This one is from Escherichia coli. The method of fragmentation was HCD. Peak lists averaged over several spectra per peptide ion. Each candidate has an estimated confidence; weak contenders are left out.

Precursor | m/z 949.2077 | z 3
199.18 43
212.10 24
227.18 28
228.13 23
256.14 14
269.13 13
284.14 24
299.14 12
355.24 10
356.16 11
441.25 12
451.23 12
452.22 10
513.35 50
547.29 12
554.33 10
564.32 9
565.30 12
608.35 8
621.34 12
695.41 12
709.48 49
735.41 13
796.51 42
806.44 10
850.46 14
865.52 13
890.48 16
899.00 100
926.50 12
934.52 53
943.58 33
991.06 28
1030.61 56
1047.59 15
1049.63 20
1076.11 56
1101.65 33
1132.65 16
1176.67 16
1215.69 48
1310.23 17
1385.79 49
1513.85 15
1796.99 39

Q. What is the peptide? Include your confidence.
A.
* LLGPNSLGLLAPWQGLNASFSPVPIKR: 0.99

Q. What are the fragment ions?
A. 199.18 -> a2; 212.10 -> int PN; 227.18 -> b2; 228.13 -> int LN; 256.14 -> int PW-CO; 269.13 -> int GPN; 284.14 -> int PW; 299.14 -> int PNS; 355.24 -> y6++; 356.16 -> int GPNS; 513.35 -> y4; 564.32 -> b6-H2O; 565.30 -> b6-NH3; 608.35 -> y11++; 695.41 -> b7; 709.48 -> y6; 735.41 -> b8-NH3; 796.51 -> y7; 850.46 -> y15++; 865.52 -> b9; 890.48 -> y16-NH3++; 899.00 -> y16++; 934.52 -> y17++; 943.58 -> y8; 991.06 -> y18++; 1030.61 -> y9; 1047.59 -> y19++; 1049.63 -> b11; 1076.11 -> y20++; 1101.65 -> y10; 1132.65 -> y21++; 1215.69 -> y11; 1310.23 -> y25++; 1385.79 -> y13; 1513.85 -> y14; 1796.99 -> y16

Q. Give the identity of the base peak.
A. m/z 899.00 is identified as y16++, representing the last 16 residues (PWQGLNASFSPVPIKR), charge 2+.

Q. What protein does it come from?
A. Peptidyl-lysine N-acetyltransferase PatZ (patZ, P76594), residues 121 to 147.

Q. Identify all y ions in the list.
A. y4, y6, y7, y8, y9, y10, y11, y13, y14, y15, y16, y17, y18, y19, y20, y21 and y25.